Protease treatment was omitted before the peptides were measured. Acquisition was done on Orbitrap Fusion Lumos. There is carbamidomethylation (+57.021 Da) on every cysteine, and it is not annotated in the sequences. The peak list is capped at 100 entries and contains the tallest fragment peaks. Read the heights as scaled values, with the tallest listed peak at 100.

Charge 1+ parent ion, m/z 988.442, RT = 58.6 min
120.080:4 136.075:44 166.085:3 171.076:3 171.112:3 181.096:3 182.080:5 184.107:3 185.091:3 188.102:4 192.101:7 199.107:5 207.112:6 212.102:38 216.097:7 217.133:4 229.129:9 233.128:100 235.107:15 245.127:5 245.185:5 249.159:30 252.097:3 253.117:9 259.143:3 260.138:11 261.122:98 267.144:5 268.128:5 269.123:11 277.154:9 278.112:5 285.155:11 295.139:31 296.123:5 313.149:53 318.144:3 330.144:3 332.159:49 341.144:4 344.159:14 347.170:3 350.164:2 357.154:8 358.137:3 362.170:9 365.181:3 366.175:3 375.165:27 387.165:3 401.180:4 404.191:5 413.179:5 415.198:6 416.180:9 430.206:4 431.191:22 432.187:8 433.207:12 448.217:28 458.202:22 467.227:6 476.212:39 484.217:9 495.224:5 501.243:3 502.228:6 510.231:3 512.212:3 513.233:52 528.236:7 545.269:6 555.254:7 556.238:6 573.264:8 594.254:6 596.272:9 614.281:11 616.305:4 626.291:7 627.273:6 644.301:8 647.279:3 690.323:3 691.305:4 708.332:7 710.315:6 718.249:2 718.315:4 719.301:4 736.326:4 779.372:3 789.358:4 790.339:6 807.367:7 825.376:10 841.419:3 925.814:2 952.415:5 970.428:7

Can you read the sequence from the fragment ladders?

With a charge of 1+, the precursor at m/z 988.442 amounts to 987.435 Da as a neutral molecule.

The y series is read from the C-terminus and starts from water plus a proton (19.018):
y1 182.080: +163.062 = Y
y2 253.117: +71.037 = A
y3 416.180: +163.063 = Y
y4 513.233: +97.053 = P
y5 614.281: +101.048 = T
y7 825.376: +211.095 = a gap consistent with N + P
Last y ion to whole peptide (MH+): 163.07 = Y

b series from the N-terminal end, starting value H+ (1.007):
b2 261.122: +260.115 = a gap consistent with L/I + M(+15.99), or P + Y
b3 375.165: +114.043 = N
b4 476.212: +101.047 = T
b5 573.264: +97.052 = P
b6 736.326: +163.062 = Y
b7 807.367: +71.041 = A
What is left from the last b ion to MH+ less water: 163.06 = Y

Joining the ladders at b 261.122 and y 825.376: 97.05 = P

The match is YPNTPYAY (calculated mass 987.434 Da).

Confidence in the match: near certain, 99%
Annotation: 136.08 is imm(Y), 171.11 is TP-CO internal, 181.10 is TP-H2O internal, 182.08 is y(1), 184.11 is PN-CO internal, 188.10 is NT-CO internal, 199.11 is TP internal, 212.10 is PN internal, 216.10 is NT internal, 233.13 is a(2), 235.11 is y(2)-H2O, 253.12 is y(2), 261.12 is b(2), 295.14 is PNT-H2O internal, 313.15 is PNT internal, 332.16 is PYA internal, 344.16 is TPY-H2O internal, 347.17 is a(3), 362.17 is TPY internal, 375.17 is b(3), 416.18 is y(3), 433.21 is TPYA internal, 448.22 is a(4), 458.20 is b(4)-H2O, 476.21 is b(4), 495.22 is y(4)-H2O, 513.23 is y(4), 545.27 is a(5), 555.25 is b(5)-H2O, 556.24 is b(5)-NH3, 573.26 is b(5), 596.27 is y(5)-H2O, 614.28 is y(5), 644.30 is PNTPYA internal, 708.33 is a(6), 710.32 is y(6)-H2O, 718.32 is b(6)-H2O, 719.30 is b(6)-NH3, 736.33 is b(6), 779.37 is a(7), 789.36 is b(7)-H2O, 790.34 is b(7)-NH3, 807.37 is b(7), 825.38 is y(7), 970.43 is prec-H2O